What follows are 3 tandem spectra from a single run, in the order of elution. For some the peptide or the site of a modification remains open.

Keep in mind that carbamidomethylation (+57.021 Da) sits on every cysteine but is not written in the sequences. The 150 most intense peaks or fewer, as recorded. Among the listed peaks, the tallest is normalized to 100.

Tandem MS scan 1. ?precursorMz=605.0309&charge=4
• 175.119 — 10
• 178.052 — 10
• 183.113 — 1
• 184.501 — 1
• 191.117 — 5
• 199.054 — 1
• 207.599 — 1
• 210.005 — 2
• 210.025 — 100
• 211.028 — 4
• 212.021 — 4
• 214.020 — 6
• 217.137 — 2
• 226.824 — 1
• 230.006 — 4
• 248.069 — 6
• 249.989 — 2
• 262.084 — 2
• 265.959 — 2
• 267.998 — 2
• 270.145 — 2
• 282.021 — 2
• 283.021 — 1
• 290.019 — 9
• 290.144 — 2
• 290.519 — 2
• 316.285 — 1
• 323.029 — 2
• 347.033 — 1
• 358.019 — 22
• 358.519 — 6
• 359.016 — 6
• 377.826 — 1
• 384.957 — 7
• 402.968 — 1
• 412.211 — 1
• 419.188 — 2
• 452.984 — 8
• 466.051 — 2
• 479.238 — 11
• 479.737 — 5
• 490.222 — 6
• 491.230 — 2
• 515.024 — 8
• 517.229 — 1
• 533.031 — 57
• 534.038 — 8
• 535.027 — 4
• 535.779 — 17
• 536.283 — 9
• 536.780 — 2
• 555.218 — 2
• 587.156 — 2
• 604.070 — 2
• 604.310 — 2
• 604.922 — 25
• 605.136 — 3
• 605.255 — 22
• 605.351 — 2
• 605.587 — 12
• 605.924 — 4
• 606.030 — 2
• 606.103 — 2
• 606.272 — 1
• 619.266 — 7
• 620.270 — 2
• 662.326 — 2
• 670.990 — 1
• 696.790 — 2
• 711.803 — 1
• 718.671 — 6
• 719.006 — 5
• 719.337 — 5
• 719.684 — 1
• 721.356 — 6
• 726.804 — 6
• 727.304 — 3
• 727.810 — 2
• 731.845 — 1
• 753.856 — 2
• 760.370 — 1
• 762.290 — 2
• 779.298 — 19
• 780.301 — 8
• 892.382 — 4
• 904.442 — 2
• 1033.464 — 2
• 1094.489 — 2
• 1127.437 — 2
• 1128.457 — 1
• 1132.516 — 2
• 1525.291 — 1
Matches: {"QAQHTLKDCLQNSLCEAEDR with an M+1 precursor": "90%"}
Observed mass: 2416.094 Da (M+1 peak)
Order taken from the database: Q1-Q11, N12-S13
Peak labels: {"175.119": "y1 +R", "290.144": "y2 +D", "419.188": "y3 +E", "490.222": "y4 +A", "619.266": "y5 +E", "779.298": "y6 +C", "892.382": "y7 +L", "662.326": "b11++", "753.856": "b13-H2O++", "491.230": "y4 iso1", "620.270": "y5 iso1", "780.301": "y6 iso1"}

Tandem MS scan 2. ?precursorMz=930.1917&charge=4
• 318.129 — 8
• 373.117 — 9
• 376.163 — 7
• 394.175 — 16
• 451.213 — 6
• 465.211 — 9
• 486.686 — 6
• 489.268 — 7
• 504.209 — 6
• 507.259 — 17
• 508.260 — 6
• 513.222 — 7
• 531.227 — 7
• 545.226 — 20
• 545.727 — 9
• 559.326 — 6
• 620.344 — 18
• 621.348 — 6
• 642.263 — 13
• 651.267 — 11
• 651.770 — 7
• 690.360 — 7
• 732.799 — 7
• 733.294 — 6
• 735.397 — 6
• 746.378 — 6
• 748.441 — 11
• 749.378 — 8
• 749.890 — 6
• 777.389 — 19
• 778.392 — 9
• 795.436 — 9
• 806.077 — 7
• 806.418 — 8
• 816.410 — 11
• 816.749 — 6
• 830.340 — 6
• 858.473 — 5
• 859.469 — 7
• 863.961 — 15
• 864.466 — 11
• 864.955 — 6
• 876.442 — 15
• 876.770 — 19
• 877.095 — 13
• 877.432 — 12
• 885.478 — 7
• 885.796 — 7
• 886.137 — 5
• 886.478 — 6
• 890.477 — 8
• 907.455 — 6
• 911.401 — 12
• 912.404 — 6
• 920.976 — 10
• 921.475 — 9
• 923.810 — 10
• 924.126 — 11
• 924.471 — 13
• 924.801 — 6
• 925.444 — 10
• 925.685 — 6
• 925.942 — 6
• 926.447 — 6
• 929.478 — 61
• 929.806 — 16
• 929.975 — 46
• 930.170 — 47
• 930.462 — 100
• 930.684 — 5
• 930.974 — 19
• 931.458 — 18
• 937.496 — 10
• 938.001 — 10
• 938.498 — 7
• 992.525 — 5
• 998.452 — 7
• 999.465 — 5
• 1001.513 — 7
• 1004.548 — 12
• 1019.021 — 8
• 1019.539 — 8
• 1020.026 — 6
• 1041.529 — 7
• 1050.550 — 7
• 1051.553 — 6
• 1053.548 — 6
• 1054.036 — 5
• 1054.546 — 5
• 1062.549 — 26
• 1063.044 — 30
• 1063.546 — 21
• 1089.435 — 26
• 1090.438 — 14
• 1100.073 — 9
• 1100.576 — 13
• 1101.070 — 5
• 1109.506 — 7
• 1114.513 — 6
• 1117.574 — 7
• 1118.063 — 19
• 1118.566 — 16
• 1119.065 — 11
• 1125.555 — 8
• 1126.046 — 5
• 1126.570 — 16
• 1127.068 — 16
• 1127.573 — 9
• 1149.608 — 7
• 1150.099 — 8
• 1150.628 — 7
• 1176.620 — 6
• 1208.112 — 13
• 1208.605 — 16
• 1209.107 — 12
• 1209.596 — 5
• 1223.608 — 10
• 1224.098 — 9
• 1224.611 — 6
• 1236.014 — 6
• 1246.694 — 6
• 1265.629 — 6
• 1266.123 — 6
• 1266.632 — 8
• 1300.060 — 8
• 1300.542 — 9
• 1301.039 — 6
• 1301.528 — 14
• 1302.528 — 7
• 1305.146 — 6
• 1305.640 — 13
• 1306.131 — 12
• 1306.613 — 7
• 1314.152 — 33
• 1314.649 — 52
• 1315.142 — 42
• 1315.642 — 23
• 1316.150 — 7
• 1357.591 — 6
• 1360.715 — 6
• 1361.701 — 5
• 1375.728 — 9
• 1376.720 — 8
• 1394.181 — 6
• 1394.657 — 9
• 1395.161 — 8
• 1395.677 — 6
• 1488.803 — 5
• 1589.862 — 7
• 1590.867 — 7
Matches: {"SKCHESTVCPDYQSYFHTIEELQQKILCSK with an M+2 precursor": "99%"}
From protein: Keratin, type I cuticular Ha8 (KRT38, O76015)
Observed mass: 3716.738 Da (M+2 peak)
Order taken from the database: S1-C3, S6-T7, C28-K30
Peak labels: {"394.175": "y3 +CSK", "507.259": "y4 +L", "620.344": "y5 +I", "748.441": "y6 +K", "1004.548": "y8 +QQ", "559.326": "y9++ +L", "1246.694": "y10 +E", "1375.728": "y11 +E", "1488.803": "y12 +I", "1589.862": "y13 +T", "795.436": "y13++", "863.961": "y14++ +H", "937.496": "y15++ +F", "1019.021": "y16++ +Y", "1062.549": "y17++ +S", "1126.570": "y18++ +Q", "1208.112": "y19++ +Y", "1265.629": "y20++ +D", "1314.152": "y21++ +P", "876.442": "y21+++", "1394.181": "y22++ +C", "376.163": "b3 +SKC", "513.222": "b4 +H", "642.263": "b5 +E", "830.340": "b7 +ST", "465.211": "b8++ +V", "1089.435": "b9 +C", "545.226": "b9++", "1301.528": "b11 +PD", "651.267": "b11++", "732.799": "b12++ +Y", "1300.060": "b21++", "858.473": "y7-H2O", "859.469": "y7-NH3", "1053.548": "y17-H2O++", "1054.036": "y17-NH3++", "1117.574": "y18-H2O++", "1118.063": "y18-NH3++", "1305.146": "y21-H2O++", "1305.640": "y21-NH3++", "911.401": "b8-H2O", "925.444": "parent-NH3++++", "318.129": "int EST", "373.117": "int CPD", "504.209": "int PDYQ", "508.260": "y4 iso1", "545.727": "b9++ iso1", "621.348": "y5 iso1", "651.770": "b11++ iso1", "864.466": "y14++ iso1", "876.770": "y21+++ iso1", "912.404": "b8-H2O iso1", "938.001": "y15++ iso1", "938.498": "y15++ iso2", "1054.546": "y17-NH3++ iso1", "1063.044": "y17++ iso1", "1063.546": "y17++ iso2", "1090.438": "b9 iso1", "1118.566": "y18-NH3++ iso1", "1119.065": "y18-NH3++ iso2", "1127.068": "y18++ iso1", "1127.573": "y18++ iso2", "1208.605": "y19++ iso1", "1209.107": "y19++ iso2", "1266.123": "y20++ iso1", "1266.632": "y20++ iso2", "1302.528": "b11 iso1", "1306.131": "y21-NH3++ iso1", "1314.649": "y21++ iso1", "1315.142": "y21++ iso2", "1315.642": "y21++ iso3", "1376.720": "y11 iso1", "1590.867": "y13 iso1"}

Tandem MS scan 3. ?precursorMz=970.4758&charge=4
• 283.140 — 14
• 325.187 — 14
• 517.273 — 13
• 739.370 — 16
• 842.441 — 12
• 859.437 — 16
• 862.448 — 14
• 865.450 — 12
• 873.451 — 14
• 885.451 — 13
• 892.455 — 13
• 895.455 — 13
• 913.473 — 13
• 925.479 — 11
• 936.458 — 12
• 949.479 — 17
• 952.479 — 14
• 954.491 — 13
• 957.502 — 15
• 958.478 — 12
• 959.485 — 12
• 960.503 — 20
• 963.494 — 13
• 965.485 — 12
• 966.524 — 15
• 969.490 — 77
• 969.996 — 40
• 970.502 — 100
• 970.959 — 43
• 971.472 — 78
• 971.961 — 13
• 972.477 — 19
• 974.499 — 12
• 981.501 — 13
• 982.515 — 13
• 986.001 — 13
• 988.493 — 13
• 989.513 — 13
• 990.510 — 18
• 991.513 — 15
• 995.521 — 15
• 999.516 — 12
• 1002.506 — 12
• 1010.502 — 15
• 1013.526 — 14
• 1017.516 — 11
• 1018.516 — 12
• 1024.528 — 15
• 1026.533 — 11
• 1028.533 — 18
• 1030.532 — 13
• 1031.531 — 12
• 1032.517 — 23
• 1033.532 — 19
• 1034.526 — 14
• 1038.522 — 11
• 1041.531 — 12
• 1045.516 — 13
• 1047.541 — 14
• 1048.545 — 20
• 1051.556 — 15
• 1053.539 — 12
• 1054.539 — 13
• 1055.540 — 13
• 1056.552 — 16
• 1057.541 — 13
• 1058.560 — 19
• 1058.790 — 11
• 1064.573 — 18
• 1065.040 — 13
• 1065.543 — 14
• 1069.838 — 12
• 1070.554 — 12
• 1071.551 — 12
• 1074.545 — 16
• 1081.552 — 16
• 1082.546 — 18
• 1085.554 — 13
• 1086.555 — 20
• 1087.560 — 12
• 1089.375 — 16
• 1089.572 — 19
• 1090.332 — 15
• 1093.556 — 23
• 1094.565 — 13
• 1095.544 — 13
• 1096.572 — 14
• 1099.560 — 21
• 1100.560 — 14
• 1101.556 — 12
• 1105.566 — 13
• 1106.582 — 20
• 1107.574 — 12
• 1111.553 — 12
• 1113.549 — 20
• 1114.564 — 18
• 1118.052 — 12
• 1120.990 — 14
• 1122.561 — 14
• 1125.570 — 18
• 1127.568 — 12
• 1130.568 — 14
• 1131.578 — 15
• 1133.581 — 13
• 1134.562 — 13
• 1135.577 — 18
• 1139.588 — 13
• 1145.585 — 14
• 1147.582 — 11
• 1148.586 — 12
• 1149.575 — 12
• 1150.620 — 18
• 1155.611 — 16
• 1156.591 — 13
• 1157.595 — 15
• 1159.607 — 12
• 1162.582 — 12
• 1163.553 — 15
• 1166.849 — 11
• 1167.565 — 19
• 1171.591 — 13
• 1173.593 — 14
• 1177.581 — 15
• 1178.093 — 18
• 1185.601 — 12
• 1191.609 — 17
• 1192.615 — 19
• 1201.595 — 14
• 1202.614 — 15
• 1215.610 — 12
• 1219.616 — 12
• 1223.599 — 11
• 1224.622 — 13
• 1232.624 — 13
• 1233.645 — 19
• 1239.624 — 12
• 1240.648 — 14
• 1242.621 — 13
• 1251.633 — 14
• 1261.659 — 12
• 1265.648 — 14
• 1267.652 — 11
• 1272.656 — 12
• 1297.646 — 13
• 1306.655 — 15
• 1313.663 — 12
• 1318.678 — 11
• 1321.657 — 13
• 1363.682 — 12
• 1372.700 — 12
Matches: {"GGVACGGLTYSSTAGRQ[+0.9840]IASGPVATGGSITVLAPDSCQPR with an M+1 precursor": "25%", "GGVACGGLTYSSTAGRQIASGPVATGGSITVLAPDSCQ[+0.9840]PR with an M+1 precursor": "15%", "GGVACGGLTYSSTAGRQIASGPVATGGSITVLAPDSCQPR with an M+2 precursor": "10%"}
Observed mass: 3877.874 Da (M+1 peak)
Peak labels, assuming the first: {"963.494": "y19++", "1127.568": "y23++", "952.479": "y29+++", "981.501": "y30+++ +S", "954.491": "y19-H2O++", "1261.659": "y25-NH3++"}

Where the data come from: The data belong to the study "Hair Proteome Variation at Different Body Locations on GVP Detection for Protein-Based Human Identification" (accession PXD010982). Biological source: Homo sapiens. The study examines how the hair proteome varies between body locations (head, arm, pubic) and whether this affects detection of genetically variant peptides used for protein-based human identification. Single one-inch hairs from three individuals, four replicate hairs per body location, were analysed by bottom-up proteomics, including one replicate set prepared by protein/DNA co-extraction. Single hairs solubilised by ultrasonication in DTT/ammonium bicarbonate/sodium dodecanoate, alkylated, detergent removed by ethyl acetate extraction, spin-filter concentrated, trypsin digested; nano-LC C18 107-min gradient, Q Exactive Plus, positive mode, data-dependent top-10 HCD. Experimental condition: material: hair. Proteins were proteolysed with trypsin. Spectra were acquired by HCD fragmentation.